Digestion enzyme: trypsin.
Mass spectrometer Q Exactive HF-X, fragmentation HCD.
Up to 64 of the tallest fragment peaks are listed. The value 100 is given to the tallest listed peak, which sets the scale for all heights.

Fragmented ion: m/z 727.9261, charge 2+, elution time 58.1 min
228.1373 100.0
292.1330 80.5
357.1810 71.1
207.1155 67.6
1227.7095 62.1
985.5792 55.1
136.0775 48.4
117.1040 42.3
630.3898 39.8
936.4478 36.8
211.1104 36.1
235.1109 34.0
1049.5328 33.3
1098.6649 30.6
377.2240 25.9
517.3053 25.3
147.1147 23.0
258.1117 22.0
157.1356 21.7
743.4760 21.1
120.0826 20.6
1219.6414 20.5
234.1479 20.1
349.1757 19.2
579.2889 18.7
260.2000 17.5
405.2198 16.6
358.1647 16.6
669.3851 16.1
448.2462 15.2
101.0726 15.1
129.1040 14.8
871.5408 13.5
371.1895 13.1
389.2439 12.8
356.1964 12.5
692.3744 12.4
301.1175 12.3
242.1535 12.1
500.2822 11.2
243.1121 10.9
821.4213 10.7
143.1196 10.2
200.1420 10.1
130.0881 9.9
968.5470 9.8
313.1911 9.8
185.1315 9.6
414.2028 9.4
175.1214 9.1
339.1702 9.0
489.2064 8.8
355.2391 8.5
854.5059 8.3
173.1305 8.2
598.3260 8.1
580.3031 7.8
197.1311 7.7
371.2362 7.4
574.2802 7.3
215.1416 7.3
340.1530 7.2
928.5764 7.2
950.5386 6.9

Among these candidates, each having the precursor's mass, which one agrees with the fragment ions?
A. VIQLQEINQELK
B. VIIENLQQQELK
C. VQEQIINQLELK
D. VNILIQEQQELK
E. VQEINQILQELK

Choice E (VQEINQILQELK). Number of matched b and y ions: 4 for A, 4 for B, 9 for C, 4 for D and 12 for E.

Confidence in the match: 99%
Ions assigned:
y1	147.1147
y2	260.2000
y3	389.2439
y4	517.3053
y5	630.3898
y6	743.4760
y7	871.5408
y8	985.5792
y9	1098.6649
y10	1227.7095
b2	228.1373
b3	357.1810
y1-18	129.1040
y1-17	130.0881
y3-18	371.2362
y4-17	500.2822
y7-17	854.5059
y8-17	968.5470
y11-18^2+	669.3851
b2-17	211.1104
b3-18	339.1702
b3-17	340.1530
a2	200.1420
internal QI	242.1535
internal NQ	243.1121
internal QE	258.1117
internal QIL	355.2391
internal INQ	356.1964
Q immonium	101.0726